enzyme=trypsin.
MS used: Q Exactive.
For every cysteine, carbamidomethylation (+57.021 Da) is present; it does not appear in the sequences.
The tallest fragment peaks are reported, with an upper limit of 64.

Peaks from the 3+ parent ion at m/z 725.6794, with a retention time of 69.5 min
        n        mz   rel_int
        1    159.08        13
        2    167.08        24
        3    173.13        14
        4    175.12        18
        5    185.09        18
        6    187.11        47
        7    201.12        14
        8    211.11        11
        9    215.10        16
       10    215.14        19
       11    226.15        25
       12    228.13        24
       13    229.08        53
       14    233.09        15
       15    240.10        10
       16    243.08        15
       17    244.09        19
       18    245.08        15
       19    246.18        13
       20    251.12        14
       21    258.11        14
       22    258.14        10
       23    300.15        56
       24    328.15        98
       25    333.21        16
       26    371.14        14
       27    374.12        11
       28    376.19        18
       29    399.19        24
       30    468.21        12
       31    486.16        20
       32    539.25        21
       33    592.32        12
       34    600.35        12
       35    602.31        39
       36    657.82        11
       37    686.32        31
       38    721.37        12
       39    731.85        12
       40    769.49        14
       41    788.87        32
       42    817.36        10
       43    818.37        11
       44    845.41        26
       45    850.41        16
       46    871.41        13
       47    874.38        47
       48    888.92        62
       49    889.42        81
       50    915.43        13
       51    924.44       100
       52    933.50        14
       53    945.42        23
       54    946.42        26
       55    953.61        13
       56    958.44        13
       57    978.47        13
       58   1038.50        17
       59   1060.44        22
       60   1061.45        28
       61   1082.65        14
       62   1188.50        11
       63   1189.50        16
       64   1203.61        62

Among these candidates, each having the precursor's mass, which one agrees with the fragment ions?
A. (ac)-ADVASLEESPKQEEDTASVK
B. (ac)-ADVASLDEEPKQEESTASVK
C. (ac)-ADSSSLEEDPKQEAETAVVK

B.

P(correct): 99%
Peak annotations: int AS at 159.08; int SL-CO at 173.13; int SV at 187.11; int SL at 201.12; int DV at 215.10; int PK at 226.15; b2 at 229.08; int QE-H2O at 240.10; int DE at 245.08; y2 at 246.18; int QE at 258.11; int VAS at 258.14; a3 at 300.15; b3 at 328.15; y3 at 333.21; int DEE at 374.12; b4 at 399.19; b5-H2O at 468.21; y6 at 592.32; y11++ at 602.31; y12-H2O++ at 657.82; y7 at 721.37; y14++ at 788.87; y15++ at 845.41; y8 at 850.41; y16++ at 888.92; y16++ isotope at 889.42; y17-H2O++ at 915.43; y17++ at 924.44; y9 at 978.47; y11 at 1203.61
Apparently also in the isolation window: EMQDAGMFYSNR, 2+, precursor 724.80. Ions: y1 at 175.12; y3 at 376.19; y4 at 539.25; y5 at 686.32; y6 at 817.36; y7 at 874.38; y8 at 945.42; y9 at 1060.44; y10 at 1188.50